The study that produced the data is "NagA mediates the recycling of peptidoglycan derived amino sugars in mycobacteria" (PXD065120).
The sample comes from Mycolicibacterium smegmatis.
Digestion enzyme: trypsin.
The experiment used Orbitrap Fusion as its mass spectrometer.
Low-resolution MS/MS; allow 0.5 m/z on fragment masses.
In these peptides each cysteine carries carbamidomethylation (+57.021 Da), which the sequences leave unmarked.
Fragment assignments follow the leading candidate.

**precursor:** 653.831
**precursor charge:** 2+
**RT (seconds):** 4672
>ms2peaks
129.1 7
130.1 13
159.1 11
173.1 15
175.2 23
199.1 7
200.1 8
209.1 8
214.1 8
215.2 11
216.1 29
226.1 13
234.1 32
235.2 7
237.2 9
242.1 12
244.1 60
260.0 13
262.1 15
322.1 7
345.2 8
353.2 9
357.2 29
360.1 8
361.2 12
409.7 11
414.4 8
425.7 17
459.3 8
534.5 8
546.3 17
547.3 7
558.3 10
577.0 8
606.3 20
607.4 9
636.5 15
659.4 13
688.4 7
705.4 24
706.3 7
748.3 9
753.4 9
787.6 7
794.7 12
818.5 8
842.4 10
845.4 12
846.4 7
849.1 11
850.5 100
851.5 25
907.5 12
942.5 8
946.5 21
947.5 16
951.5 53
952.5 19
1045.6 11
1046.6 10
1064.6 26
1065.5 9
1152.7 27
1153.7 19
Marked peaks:
- 175.2: y1 +R
- 546.3: y5
- 659.4: y6 +L
- 845.4: y7 +W
- 946.5: y8 +T
- 1045.6: y9 +V
- 262.1: b2 +NF
- 361.2: b3 +V
- 818.5: b7
- 244.1: b2-H2O
- 234.1: a2
- 159.1: W immonium
- 547.3: y5 iso1
- 846.4: y7 iso1
- 947.5: y8 iso1
Top hit: NFVTWLGAQDR, probability 99%
Intensity explained: 26% | Observed mass: 1305.647 Da | Order taken from the database: N1-F2, A8-D10